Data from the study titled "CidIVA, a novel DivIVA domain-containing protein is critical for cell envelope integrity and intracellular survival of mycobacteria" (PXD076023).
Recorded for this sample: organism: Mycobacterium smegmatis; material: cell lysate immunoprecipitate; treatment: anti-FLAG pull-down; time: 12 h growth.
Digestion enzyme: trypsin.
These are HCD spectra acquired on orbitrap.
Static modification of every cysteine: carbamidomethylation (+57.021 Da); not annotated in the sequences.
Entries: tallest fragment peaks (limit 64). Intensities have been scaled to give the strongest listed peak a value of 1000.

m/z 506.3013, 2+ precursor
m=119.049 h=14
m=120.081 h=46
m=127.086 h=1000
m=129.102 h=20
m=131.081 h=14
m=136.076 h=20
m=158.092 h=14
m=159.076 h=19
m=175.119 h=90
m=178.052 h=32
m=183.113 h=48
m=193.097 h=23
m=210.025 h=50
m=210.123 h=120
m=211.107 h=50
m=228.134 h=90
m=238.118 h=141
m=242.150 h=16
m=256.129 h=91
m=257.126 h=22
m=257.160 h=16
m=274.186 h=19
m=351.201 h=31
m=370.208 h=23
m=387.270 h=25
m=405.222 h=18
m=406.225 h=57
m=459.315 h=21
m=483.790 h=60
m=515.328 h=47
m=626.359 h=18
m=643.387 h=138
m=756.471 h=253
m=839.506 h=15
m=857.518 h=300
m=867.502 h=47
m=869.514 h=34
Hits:
* TPGLRTPAAK, probable
Modified residues: none
Chemical formula: C44H78N14O13
Monoisotopic mass: 1010.5873 Da
Precursor mass error: +0.8 ppm
Explained intensity: 26%
Backbone bonds with an ion: 3 of 9
Measured neutral mass: 1010.588 Da
Interpreted peaks: 643.387 [y6] | 756.471 [y7] | 256.129 [b3] | 626.359 [b6] | 129.102 [y1-H2O] | 238.118 [b3-H2O] | 351.201 [b4-H2O] | 228.134 [a3]